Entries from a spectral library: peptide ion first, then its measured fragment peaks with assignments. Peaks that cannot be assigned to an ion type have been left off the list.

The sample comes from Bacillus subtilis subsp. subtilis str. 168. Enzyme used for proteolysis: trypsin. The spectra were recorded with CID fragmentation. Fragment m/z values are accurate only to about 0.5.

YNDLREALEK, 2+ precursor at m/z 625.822
276.04 11 y2
278.11 10 b2
389.26 9 y3
393.16 13 b3
429.86 48 y7^2
443.24 9 y4-NH3
460.29 23 y4
487.40 12 y8^2
571.36 11 y5-H2O
589.44 15 y5
616.66 100 precursor-H2O^2
662.38 9 b5
745.50 16 y6
791.39 23 b6
858.47 31 y7
862.50 28 b7
863.54 11 b7 iso1
973.58 15 y8
974.63 10 y8 iso1
975.51 77 b8
976.47 22 b8 iso1
1104.58 100 b9
1105.55 29 b9 iso1
Confidence: 0.99

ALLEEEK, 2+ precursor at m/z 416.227
157.05 17 a2
185.04 17 b2
276.09 2 y2
298.10 5 b3
324.20 5 y5^2
380.58 3 y6^2
405.12 2 y3
407.18 16 precursor-H2O^2
534.24 15 y4
556.31 2 b5
647.33 100 y5
760.43 2 y6
Confidence: 0.99

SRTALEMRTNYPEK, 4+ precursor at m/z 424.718
265.17 11 b5^2
329.78 11 b6^2
345.33 3 b3
373.24 18 y3
390.07 11 y9^3
416.28 33 b4
442.04 8 b11^3
519.85 72 y8^2
529.40 13 b5
580.93 33 b10^2
584.39 100 y9^2
Confidence: 0.99

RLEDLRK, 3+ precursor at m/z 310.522
130.08 4 y1-NH3
147.08 7 y1
208.68 100 y3^2
266.26 18 y4^2
270.23 10 b2
303.19 5 y2
392.38 10 b6^2
399.29 10 b3
400.39 2 b3 iso1
416.35 3 y3
514.28 50 b4
515.37 10 b4 iso1
Confidence: 0.99

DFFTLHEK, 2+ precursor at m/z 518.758
235.07 55 a2
258.17 5 y2-H2O
263.06 22 b2
276.17 6 y2
387.79 34 y6^2
410.22 6 b3
413.28 19 y3
461.43 40 y7^2
493.23 6 b4-H2O
509.66 37 precursor-H2O^2
526.37 11 y4
606.38 5 b5-H2O
609.45 4 y5-H2O
627.38 59 y5
628.41 13 y5 iso1
756.47 8 y6-H2O
761.43 9 b6
774.45 100 y6
775.47 25 y6 iso1
890.45 9 b7
Confidence: 0.99

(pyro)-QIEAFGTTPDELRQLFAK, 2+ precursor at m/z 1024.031
425.15 30 b4
572.37 15 b5
629.33 9 b6
712.46 12 b7-H2O
738.58 22 y13^2
762.56 13 y6
812.04 23 y14^2
813.39 32 b8-H2O
838.74 12 y15-H2O^2
847.63 25 y15^2
875.67 16 y7
876.60 11 y7 iso1
1004.73 55 y8
1005.82 29 y8 iso1
1216.73 100 y10
1217.73 28 y10 iso1
1317.84 39 y11
1318.73 8 y11 iso1
1418.99 10 y12
1441.78 8 b13
1475.91 32 y13
1476.91 11 y13 iso1
1622.93 11 y14
1682.96 23 b15
1684.08 10 b15 iso1
1830.06 21 b16
1901.07 16 b17
Confidence: 0.99